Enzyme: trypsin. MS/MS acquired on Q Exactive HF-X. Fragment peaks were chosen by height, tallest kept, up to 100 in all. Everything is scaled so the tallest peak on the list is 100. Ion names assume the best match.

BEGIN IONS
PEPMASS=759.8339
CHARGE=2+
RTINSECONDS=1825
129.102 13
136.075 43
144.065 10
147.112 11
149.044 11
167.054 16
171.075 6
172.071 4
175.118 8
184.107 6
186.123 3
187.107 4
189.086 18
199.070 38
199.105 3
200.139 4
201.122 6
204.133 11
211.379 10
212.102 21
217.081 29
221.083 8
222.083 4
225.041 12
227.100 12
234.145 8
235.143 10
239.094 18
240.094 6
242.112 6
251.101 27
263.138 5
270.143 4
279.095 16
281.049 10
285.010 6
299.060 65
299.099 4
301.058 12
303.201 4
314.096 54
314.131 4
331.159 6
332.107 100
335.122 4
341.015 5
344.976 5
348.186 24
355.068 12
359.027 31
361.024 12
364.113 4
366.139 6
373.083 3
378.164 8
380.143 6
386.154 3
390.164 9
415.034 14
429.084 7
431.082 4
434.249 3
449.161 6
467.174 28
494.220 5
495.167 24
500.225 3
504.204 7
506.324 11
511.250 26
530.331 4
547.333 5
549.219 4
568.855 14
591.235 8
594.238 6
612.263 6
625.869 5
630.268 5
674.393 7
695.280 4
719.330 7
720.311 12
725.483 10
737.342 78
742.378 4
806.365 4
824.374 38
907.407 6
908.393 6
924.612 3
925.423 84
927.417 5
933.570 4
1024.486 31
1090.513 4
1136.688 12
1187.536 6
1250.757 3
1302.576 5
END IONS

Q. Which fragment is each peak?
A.
147.112 → y1 +K
234.145 → y2 +S
348.186 → y3 +N
511.250 → y4 +Y
737.342 → y6 +PE
824.374 → y7 +S
925.423 → y8 +T
1024.486 → y9 +V
1302.576 → y11 +DY
217.081 → b2 +DT
332.107 → b3 +D
495.167 → b4 +Y
594.238 → b5 +V
695.280 → b6 +T
129.102 → y1-H2O
331.159 → y3-NH3
494.220 → y4-NH3
719.330 → y6-H2O
720.311 → y6-NH3
806.365 → y7-H2O
907.407 → y8-H2O
908.393 → y8-NH3
199.070 → b2-H2O
314.096 → b3-H2O
189.086 → a2
467.174 → a4
199.105 → internal-PE-CO
201.122 → internal-VT
227.100 → internal-PE
235.143 → internal-YV-CO
251.101 → internal-DY-CO
263.138 → internal-YV
279.095 → internal-DY
314.131 → internal-SPE
378.164 → internal-DYV
380.143 → internal-TDY
390.164 → internal-PEY
504.204 → internal-PEYN
591.235 → internal-PEYNS
136.075 → imm(Y)

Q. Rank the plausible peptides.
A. DTDYVTSPEYNSK
Probability correct: 99%

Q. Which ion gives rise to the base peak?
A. mz=332.107; ion=b3; description=the first 3 residues (DTD), charge 1+

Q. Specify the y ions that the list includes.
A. y1, y2, y3, y4, y6, y7, y8, y9 and y11.

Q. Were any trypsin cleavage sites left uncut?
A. No missed cleavages.

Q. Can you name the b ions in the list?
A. b2, b3, b4, b5 and b6.